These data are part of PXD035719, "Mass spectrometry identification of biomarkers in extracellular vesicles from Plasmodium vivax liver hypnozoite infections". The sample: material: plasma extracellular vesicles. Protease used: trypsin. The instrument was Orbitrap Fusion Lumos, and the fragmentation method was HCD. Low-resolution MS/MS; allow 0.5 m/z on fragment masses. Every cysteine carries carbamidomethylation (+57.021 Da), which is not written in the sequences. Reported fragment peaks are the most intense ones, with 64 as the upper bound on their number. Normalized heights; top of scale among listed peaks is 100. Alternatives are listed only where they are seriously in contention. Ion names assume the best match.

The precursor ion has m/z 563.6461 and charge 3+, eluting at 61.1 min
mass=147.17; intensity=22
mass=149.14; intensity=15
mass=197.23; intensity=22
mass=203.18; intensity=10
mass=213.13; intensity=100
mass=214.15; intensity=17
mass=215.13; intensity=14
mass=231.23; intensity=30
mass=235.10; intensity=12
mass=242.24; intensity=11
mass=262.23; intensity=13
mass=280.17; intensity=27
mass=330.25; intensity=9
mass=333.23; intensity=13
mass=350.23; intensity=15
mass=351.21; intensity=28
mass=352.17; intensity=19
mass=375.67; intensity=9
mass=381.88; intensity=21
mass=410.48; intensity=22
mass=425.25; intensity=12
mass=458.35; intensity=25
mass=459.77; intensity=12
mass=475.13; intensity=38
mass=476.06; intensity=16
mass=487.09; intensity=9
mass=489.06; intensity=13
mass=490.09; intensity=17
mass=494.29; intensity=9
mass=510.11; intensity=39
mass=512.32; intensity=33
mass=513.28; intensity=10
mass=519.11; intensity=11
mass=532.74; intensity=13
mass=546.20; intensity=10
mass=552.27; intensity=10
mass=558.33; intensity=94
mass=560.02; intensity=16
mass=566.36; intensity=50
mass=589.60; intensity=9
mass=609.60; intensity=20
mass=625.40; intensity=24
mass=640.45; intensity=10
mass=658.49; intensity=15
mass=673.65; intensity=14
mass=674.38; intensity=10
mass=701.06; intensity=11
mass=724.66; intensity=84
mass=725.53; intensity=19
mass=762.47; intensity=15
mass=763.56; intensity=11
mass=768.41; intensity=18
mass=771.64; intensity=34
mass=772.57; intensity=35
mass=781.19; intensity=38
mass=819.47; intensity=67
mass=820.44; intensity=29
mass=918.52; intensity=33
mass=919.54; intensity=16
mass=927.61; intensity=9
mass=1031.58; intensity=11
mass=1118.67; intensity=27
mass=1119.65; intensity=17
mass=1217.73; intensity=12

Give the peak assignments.
y1 = 147.17, y2 = 262.23, y3 = 425.25, y3++ = 213.13, y4 = 512.32, y5 = 625.40, y6 = 762.47, y6++ = 381.88, y7 = 819.47, y7++ = 410.48, y8 = 918.52, y8++ = 459.77, y9 = 1031.58, y10 = 1118.67, y10++ = 560.02, y11 = 1217.73, y11++ = 609.60, y13++ = 724.66, y14++ = 781.19, b2 = 242.24, b6 = 658.49, b9 = 927.61, b10++ = 532.74, b11++ = 589.60, y4-H2O = 494.29, b6-H2O = 640.45, b7 or b14++ = 771.64, y4 iso1 = 513.28, y7 iso1 = 820.44, y8 iso1 = 919.54, y10 iso1 = 1119.65

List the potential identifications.
1. KITEVSLVGHLSYDK [0.99]